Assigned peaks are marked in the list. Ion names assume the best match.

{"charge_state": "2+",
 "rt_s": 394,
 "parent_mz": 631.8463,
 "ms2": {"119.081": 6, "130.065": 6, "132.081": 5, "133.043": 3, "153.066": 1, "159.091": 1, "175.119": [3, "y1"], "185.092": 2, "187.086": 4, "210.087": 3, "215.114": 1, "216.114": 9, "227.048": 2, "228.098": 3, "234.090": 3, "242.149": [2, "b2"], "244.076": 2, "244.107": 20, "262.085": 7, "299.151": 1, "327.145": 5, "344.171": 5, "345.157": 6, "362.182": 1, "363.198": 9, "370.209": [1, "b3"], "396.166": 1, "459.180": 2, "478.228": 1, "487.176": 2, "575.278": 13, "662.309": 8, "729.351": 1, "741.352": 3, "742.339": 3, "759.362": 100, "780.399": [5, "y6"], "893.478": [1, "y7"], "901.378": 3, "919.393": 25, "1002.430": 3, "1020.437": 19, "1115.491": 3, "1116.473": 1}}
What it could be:
1. LQQLPEHLER (good)
Elemental formula: C55H91N17O17 | Matched intensity: 4% | Observed mass: 1261.678 Da

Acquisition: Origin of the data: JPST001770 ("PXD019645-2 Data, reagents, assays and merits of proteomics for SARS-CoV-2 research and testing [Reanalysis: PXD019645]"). Proteolytic enzyme: trypsin. Instrument for these spectra: Orbitrap Fusion Lumos.